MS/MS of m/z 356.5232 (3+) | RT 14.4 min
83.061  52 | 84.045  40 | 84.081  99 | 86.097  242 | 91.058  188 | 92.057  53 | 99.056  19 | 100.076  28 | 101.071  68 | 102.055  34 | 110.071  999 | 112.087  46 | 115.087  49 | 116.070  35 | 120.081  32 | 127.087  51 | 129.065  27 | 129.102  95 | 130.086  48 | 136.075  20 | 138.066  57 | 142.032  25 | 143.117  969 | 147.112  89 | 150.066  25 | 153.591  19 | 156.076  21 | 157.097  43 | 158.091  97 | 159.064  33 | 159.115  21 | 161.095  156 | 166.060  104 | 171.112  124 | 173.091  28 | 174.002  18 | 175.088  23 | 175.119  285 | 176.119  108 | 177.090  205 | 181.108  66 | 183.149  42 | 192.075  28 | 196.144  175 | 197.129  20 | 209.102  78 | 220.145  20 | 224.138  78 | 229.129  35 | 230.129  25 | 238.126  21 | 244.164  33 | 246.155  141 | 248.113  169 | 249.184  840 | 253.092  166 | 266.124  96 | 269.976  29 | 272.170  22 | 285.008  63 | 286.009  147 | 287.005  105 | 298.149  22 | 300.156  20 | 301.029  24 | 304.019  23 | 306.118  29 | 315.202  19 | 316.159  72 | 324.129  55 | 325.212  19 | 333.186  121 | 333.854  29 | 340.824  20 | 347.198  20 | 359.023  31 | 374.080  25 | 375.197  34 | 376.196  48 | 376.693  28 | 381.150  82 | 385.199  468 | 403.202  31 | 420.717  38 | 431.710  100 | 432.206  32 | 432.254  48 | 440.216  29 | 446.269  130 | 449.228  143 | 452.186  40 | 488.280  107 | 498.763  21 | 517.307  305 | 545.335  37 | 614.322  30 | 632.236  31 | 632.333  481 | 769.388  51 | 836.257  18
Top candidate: AVGAHDALSAR (very high)
Molecular formula: C44H74N16O15; Matched intensity: 57%; Bonds covered: 10 of 10; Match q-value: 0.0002; Taxon: Nitrospira moscoviensis; Order taken from the database: none
Labelled peaks:
86.097 immonium L/I
101.071 internal GA-28
110.071 immonium H
112.087 immonium R-17
129.065 internal GA
129.102 internal VG-28
143.117 a2
157.097 internal VG
158.091 y1-17
171.112 b2
175.119 y1
181.108 internal AH-28
209.102 internal AH
229.129 y2-17
246.155 y2
253.092 internal HD
266.124 internal GAH
300.156 internal DAL
316.159 y3-17
324.129 internal AHD
333.186 y3
376.196 y7-18^2
381.150 internal GAHD
385.199 y7^2
420.717 y8^2
446.269 y4
449.228 y9^2
498.763 y10^2
517.307 y5
614.322 y6-18
632.333 y6
769.388 y7

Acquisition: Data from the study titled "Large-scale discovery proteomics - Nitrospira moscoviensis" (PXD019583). This sample is of Nitrospira moscoviensis origin. Experimental condition: run type: fraction series; strain: M-1; genome: NZ_CP011801.1; material: cells; medium: NOB mineral salts medium with nitrite; setting: membrane bioreactor, steady state; extract: soluble protein fraction, high pH reversed-phase fractionated; fraction: high pH fraction 2. The proteins had been digested by trypsin. Data acquired on Q Exactive.